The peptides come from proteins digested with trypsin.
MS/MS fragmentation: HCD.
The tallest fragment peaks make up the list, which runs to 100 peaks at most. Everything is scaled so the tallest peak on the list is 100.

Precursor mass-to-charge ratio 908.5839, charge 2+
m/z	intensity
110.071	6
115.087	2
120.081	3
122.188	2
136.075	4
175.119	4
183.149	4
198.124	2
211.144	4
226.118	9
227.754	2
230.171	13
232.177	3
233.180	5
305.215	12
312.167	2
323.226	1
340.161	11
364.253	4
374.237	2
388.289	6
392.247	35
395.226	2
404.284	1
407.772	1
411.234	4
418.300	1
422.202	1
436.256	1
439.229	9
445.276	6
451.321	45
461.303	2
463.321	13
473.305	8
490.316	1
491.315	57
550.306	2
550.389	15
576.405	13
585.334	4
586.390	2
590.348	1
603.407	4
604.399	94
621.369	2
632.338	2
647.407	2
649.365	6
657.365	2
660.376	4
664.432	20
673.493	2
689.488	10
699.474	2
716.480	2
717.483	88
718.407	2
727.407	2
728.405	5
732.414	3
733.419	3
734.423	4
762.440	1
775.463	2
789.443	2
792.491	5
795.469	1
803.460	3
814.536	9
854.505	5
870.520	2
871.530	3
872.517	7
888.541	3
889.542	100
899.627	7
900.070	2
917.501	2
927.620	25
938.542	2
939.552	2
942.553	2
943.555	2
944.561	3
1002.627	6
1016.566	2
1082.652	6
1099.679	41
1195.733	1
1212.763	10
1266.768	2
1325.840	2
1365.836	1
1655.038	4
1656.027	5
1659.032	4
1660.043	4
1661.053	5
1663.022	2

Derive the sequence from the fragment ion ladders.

The precursor is at m/z 908.5839, its charge is 2+, and its neutral mass is 1815.153 Da.

In the y series, reading runs from the C-terminus and begins at water plus a proton (19.018):
y1 451.321: +432.303 = K(+304.21)
y2 550.389: +99.068 = V
y3 664.432: +114.043 = N
y4 792.491: +128.059 = Q
y5 889.542: +97.051 = P
y6 1002.627: +113.085 = L/I
y7 1099.679: +97.052 = P
y8 1212.763: +113.084 = L/I
y9 1325.840: +113.077 = L/I
The gap from the last y ion to the whole peptide (MH+) is 490.32, which corresponds to a gap (could be S + V, after taking off the terminal +304.21, in either order)

In the b series, reading runs from the N-terminus and begins at a proton (1.007):
b1 392.247: +391.240 = S with the terminal +304.21
b2 491.315: +99.068 = V
b3 604.399: +113.084 = L/I
b4 717.483: +113.084 = L/I
b5 814.536: +97.053 = P
b6 927.620: +113.084 = L/I
b? 1266.768: +339.148 = a stretch of undetermined residues
b? 1365.836: +99.068 = V
MH+ - H2O - last b ion: 432.31 = K(+304.21)

This spectrum was matched to [+304.2071]-SVILPLPQNVK[+304.2071], which has a computed mass of 1815.148 Da. Telling L from I takes more than these masses.

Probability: 99%
Fragment matches: 183.15 internal-LP-CO, 198.12 internal-PQ-CO, 211.14 internal-LP, 226.12 internal-PQ, 305.22 whole tag, 340.16 internal-PQN, 364.25 a1, 392.25 b1, 436.26 internal-PLPQ, 439.23 internal-PQNV, 445.28 y5++, 451.32 y1, 463.32 a2, 473.31 b2-H2O, 491.32 b2, 550.39 y2, 576.41 a3, 586.39 b3-H2O, 604.40 b3, 647.41 y3-NH3, 649.37 internal-PLPQNV, 664.43 y3, 689.49 a4, 699.47 b4-H2O, 717.48 b4, 775.46 y4-NH3, 792.49 y4, 814.54 b5, 872.52 y5-NH3, 889.54 y5, 899.63 a6, 900.07 precursor-NH3++, 927.62 b6, 1002.63 y6, 1082.65 y7-NH3, 1099.68 y7, 1195.73 y8-NH3, 1212.76 y8, 1266.77 b9, 1325.84 y9, 1365.84 b10